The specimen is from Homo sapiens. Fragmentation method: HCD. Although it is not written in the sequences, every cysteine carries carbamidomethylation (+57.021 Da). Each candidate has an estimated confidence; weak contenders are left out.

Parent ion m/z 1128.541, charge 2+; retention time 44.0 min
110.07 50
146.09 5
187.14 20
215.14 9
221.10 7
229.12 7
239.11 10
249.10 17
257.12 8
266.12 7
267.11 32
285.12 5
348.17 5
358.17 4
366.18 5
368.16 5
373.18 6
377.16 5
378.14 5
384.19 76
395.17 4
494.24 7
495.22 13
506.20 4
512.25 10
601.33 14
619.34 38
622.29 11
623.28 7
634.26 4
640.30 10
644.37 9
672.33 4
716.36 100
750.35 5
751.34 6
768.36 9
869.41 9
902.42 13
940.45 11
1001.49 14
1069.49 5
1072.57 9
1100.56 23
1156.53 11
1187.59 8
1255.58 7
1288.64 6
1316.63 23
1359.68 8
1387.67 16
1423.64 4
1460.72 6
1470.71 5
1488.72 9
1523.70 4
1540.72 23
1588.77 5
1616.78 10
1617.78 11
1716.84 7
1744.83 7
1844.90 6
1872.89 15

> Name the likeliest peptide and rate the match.
1. TIETRDGEVVSEATQQQHEV (confidence 99%)

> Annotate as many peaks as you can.
716.36,b6
384.19,y3
110.07,Imm-H
267.11,int. HE
1540.72,y14
1100.56,b10
1316.63,b12
187.14,a2
249.10,int. HE-H2O
1387.67,b13
1872.89,b17
1001.49,b9
601.33,b5
495.22,y4-NH3
902.42,b8
940.45,y8
1617.78,b15 iso1
1156.53,y10
622.29,y5-H2O
1616.78,b15
239.11,int. HE-CO
512.25,y4
640.30,y5
215.14,b2
1072.57,a10
869.41,y7
1488.72,b14
768.36,y6
257.12,int. QQ
1187.59,b11
1359.68,a13
1255.58,y11
494.24,y4-H2O
1744.83,b16
1716.84,a16
229.12,y2-H2O
266.12,int. QH
623.28,y5-NH3
1288.64,a12
1844.90,a17
373.18,int. TRD
751.34,y6-NH3
1460.72,a14
1588.77,a15
1470.71,b14-H2O
377.16,int. QHE-H2O
750.35,y6-H2O
1069.49,y9
366.18,y3-H2O
395.17,int. QHE
1523.70,y14-NH3
358.17,int. TQQ

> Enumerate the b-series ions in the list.
b2, b5, b6, b8, b9, b10, b11, b12, b13, b14, b15, b16 and b17.

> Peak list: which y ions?
y3, y4, y5, y6, y7, y8, y9, y10, y11 and y14.

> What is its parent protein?
Desmin (DES, P17661), residues 450 to 469.